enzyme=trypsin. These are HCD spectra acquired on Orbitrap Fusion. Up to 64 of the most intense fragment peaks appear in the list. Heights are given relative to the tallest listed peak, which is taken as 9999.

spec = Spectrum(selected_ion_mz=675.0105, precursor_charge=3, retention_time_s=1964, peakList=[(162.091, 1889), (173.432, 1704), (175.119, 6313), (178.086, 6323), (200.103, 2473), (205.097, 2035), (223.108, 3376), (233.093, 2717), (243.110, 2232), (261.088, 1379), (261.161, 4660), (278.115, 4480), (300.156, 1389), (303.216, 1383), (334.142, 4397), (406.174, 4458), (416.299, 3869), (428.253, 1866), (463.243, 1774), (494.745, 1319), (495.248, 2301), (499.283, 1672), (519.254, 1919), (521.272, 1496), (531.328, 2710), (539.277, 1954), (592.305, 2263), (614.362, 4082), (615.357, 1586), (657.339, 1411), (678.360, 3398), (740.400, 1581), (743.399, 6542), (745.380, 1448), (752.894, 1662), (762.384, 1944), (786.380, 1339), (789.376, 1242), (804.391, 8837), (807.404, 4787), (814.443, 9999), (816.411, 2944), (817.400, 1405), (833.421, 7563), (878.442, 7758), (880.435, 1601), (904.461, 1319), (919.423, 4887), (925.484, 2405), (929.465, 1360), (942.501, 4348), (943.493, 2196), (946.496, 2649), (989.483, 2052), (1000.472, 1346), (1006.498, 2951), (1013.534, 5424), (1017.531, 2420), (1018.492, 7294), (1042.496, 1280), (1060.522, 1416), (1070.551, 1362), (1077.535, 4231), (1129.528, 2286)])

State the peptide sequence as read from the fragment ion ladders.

The precursor ion at m/z 675.0105 carries charge 3+, so its neutral mass is 2022.010 Da.

y fragments, read from the C-terminus, starting with one water and one proton (19.018):
y1 175.119: +156.101 = R
y2 303.216: +128.097 = K
y3 416.299: +113.083 = L/I
y4 531.328: +115.029 = D
y5 678.360: +147.032 = M(+15.99)
y6 807.404: +129.044 = E
y7 878.442: +71.038 = A
y8 1006.498: +128.056 = Q
y9 1077.535: +71.037 = A
Last y ion to MH+: 945.48 = an open gap

Series: b; read from: N-terminus; start: a proton (1.007):
b2 278.115: +277.108 = a gap, perhaps N + Y
b3 406.174: +128.059 = Q
b4 519.254: +113.080 = L/I
b6 762.384: +243.130 = a gap, perhaps D + K, or R + S
b7 833.421: +71.037 = A
b8 946.496: +113.075 = L/I
b9 1017.531: +71.035 = A

What the steps support is <277.108>QL<243.130>ALAQAEM[+15.9949]DLKR; they leave the rest open. L stands for leucine or isoleucine, which have the same mass.

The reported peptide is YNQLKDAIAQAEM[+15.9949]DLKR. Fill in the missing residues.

YN weighs 277.106, for the gap of 277.108.
KD weighs 243.122, for the gap of 243.130.
Whole peptide: calculated 2022.020 Da, measured 2022.010.

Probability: 90%
Ions assigned:
- y1, 175.12
- y2, 303.22
- y3, 416.30
- y4, 531.33
- y5, 678.36
- y6, 807.40
- y7, 878.44
- y8, 1006.50
- y9, 1077.54
- y9(2+), 539.28
- y13(2+), 752.89
- b2, 278.12
- b3, 406.17
- b4, 519.25
- b6, 762.38
- b7, 833.42
- b8, 946.50
- b9, 1017.53
- y5-CH4SO, 614.36
- y7-CH4SO, 814.44
- y8-CH4SO, 942.50
- y8-NH3, 989.48
- y8-H2O(2+), 494.75
- y8-NH3(2+), 495.25
- y9-CH4SO, 1013.53
- y9-NH3, 1060.52
- b2-NH3, 261.09
- b8-NH3, 929.47
- int. DAI, 300.16
- int. LKDA, 428.25